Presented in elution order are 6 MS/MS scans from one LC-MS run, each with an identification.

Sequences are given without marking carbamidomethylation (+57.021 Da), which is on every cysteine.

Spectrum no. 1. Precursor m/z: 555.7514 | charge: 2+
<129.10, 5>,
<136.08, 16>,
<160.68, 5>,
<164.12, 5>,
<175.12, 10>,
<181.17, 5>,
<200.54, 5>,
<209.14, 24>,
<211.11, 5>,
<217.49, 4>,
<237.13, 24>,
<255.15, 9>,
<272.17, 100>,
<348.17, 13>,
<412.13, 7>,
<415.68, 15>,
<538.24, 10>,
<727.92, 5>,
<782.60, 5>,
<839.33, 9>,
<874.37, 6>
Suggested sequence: HVEGWDDPR (prob. 90%)
Formula: C48H67N15O16; Calculated monoisotopic mass: 1109.4890 Da; Precursor mass error: -0.7 ppm; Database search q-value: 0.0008
Annotation: 175.12 y1, 209.14 a2, 237.13 b2, 255.15 y2-NH3, 272.17 y2, 348.17 b3-H2O, 839.33 b7, 874.37 y7

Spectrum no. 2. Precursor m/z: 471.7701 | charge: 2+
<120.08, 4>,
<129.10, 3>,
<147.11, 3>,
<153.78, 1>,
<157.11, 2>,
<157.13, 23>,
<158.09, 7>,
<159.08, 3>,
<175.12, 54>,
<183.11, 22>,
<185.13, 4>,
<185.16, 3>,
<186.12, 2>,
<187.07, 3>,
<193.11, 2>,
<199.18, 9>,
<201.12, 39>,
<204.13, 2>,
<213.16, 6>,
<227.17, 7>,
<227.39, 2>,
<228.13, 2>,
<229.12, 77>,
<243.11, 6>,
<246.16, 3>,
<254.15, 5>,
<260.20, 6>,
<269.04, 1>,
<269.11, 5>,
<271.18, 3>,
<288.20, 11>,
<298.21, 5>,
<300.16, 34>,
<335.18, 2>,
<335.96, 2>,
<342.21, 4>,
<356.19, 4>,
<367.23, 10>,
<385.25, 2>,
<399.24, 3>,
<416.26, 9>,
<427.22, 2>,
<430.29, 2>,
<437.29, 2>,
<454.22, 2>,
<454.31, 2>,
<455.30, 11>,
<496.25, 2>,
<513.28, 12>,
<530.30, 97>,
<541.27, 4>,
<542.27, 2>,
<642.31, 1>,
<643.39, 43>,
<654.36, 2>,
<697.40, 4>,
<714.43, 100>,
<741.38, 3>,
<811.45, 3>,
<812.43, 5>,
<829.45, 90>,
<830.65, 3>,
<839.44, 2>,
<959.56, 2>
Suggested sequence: LDAINQLR (prob. 99%)
Formula: C40H71N13O13; Calculated monoisotopic mass: 941.5294 Da; Precursor mass error: -4.0 ppm; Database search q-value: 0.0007
Annotation: 157.11 y1-H2O, 157.13 int AI-CO, 158.09 y1-NH3, 159.08 int DA-CO, 175.12 y1, 185.13 int AI, 187.07 int DA, 201.12 a2, 228.13 int IN, 229.12 b2, 243.11 int NQ, 271.18 y2-NH3, 288.20 y2, 300.16 b3, 356.19 int INQ, 399.24 y3-NH3, 416.26 y3, 513.28 y4-NH3, 530.30 y4, 643.39 y5, 697.40 y6-NH3, 714.43 y6, 811.45 y7-H2O, 812.43 y7-NH3, 829.45 y7

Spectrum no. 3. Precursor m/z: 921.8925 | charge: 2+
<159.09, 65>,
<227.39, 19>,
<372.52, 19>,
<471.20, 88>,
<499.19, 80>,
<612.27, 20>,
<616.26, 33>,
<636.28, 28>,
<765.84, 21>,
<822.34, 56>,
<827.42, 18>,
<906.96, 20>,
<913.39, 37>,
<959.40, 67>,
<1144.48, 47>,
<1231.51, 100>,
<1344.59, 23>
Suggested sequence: [Gln->pyro-Glu]-QSNWLSGQHGEEGGSMR (prob. 90%)
Formula: C75H111N25O28S; Calculated monoisotopic mass: 1841.7751 Da; Precursor mass error: -2.5 ppm; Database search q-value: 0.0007
Annotation: 159.09 imm W, 471.20 y9-H2O^2, 499.19 b4, 612.27 b5, 616.26 y12^2, 636.28 y6, 765.84 y14^2, 822.34 y8, 913.39 prec-NH3^2, 959.40 y9, 1144.48 y11, 1231.51 y12, 1344.59 y13

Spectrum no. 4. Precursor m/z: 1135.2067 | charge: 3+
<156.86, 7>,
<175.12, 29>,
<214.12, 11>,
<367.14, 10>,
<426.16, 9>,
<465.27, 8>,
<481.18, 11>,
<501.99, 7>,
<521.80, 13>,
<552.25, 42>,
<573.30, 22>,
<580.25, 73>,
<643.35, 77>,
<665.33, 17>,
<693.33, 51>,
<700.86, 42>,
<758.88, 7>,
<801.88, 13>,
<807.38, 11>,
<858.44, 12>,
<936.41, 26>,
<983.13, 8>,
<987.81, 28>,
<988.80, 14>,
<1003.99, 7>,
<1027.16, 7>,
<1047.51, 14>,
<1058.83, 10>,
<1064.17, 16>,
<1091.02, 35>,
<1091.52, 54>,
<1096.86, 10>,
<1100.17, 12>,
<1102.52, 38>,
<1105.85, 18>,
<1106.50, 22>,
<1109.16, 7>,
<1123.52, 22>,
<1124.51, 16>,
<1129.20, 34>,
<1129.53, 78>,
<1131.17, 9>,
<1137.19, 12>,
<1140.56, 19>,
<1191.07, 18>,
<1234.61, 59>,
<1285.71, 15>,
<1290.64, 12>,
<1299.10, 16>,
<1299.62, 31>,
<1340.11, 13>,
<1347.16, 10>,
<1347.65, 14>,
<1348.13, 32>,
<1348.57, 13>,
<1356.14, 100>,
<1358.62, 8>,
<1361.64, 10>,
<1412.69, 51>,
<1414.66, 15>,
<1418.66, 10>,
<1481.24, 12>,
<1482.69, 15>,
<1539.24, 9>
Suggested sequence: VNNDHINESTVSSQYLSDDNELSLRPATER (prob. 99%)
Formula: C140H223N43O56; Calculated monoisotopic mass: 3402.5924 Da; Precursor mass error: +1.7 ppm; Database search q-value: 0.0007
Annotation: 175.12 y1, 214.12 b2, 367.14 int NDH, 426.16 b4-NH3, 465.27 y8^2, 481.18 int NNDH, 521.80 y9^2, 552.25 a5, 573.30 y5, 580.25 b5, 643.35 y11^2, 665.33 a6, 693.33 b6, 700.86 y12^2, 801.88 y14^2, 807.38 b7, 858.44 y15^2, 936.41 b8, 1003.99 y17^2, 1047.51 y18^2, 1064.17 y28^3, 1091.02 y19^2, 1091.52 y19^2+i, 1106.50 b10-H2O, 1124.51 b10, 1129.20 prec-H2O^3, 1129.53 prec-NH3^3, 1140.56 y20^2, 1191.07 y21^2, 1234.61 y22^2, 1285.71 y11, 1299.10 y23^2, 1347.65 y24-NH3^2, 1356.14 y24^2, 1412.69 y25^2, 1481.24 y26^2

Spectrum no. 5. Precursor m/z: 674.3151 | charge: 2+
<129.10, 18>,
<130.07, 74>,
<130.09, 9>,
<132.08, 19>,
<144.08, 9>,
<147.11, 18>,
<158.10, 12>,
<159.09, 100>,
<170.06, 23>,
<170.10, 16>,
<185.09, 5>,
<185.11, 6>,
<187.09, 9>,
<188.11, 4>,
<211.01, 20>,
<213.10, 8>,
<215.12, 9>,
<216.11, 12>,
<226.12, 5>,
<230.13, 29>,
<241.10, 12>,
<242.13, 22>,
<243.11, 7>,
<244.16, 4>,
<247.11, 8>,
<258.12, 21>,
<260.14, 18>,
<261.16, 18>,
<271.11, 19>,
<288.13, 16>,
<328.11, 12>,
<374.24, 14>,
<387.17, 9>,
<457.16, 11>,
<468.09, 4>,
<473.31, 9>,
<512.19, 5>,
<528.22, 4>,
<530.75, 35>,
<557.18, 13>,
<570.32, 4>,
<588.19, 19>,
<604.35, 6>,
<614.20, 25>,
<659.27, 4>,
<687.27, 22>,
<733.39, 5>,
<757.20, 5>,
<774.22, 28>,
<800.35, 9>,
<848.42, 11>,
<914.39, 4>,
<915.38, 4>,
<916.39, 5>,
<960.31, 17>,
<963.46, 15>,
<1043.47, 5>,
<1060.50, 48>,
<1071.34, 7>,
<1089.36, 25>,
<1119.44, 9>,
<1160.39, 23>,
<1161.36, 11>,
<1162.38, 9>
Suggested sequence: WTPDDEMVLNK (prob. 99%)
Formula: C59H90N14O20S; Calculated monoisotopic mass: 1346.6177 Da; Precursor mass error: -1.5 ppm; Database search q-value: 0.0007
Annotation: 129.10 y1-H2O, 130.09 y1-NH3, 147.11 y1, 159.09 imm W, 260.14 a2, 261.16 y2, 288.13 b2, 328.11 int PDD, 374.24 y3, 457.16 int PDDE, 473.31 y4, 530.75 y9^2, 588.19 int PDDEM, 604.35 y5, 687.27 int PDDEMV, 733.39 y6, 848.42 y7, 963.46 y8, 1043.47 y9-NH3, 1060.50 y9

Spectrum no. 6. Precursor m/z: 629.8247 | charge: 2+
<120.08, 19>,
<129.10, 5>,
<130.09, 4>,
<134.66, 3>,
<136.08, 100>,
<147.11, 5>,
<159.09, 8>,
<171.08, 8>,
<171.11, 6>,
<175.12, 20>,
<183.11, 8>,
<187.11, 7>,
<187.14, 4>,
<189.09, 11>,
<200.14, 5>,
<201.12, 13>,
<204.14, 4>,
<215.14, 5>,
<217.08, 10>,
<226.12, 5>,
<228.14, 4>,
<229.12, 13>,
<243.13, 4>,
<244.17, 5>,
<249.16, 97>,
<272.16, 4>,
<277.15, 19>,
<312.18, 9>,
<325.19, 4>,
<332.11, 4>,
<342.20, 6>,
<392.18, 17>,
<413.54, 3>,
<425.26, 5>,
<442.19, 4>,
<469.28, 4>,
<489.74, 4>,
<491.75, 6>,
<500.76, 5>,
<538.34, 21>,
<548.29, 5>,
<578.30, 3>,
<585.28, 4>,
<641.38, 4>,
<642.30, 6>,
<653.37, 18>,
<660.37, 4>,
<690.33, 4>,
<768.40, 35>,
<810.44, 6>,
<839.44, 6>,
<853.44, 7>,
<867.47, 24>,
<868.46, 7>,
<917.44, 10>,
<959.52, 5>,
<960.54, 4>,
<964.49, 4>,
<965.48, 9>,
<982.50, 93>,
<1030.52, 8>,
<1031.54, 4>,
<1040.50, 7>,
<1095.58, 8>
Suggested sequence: YIDVDDLLHR (prob. 99%)
Formula: C56H87N15O18; Calculated monoisotopic mass: 1257.6354 Da; Precursor mass error: -0.4 ppm; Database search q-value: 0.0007
Annotation: 136.08 imm Y, 175.12 y1, 201.12 int ID-CO, 229.12 int ID, 249.16 a2, 277.15 b2, 312.18 y2, 342.20 int DLL, 392.18 b3, 425.26 y3, 491.75 y8^2, 538.34 y4, 548.29 y9^2, 653.37 y5, 768.40 y6, 867.47 y7, 964.49 y8-H2O, 982.50 y8, 1095.58 y9

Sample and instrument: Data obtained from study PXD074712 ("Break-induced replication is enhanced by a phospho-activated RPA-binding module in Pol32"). Species in the dataset: Escherichia coli and Saccharomyces cerevisiae. The study asks whether the Pol32 subunit of DNA polymerase delta contains a phosphorylation-regulated RPA-binding module that promotes break-induced replication. Recombinant Trx-Pol32 RBM fusion protein, expressed in E. coli, was phosphorylated in vitro by different TAP-tagged yeast kinases. Phosphorylation sites were then mapped by mass spectrometry. Sample details: material: recombinant Trx-Pol32 RBM (aa 248-264) fusion protein expressed in E. coli; treatment: in vitro kinase reaction with TAP-tagged Rim11. The peptides result from digestion with trypsin. Spectra were acquired by HCD fragmentation; the instrument was Orbitrap Exploris 480.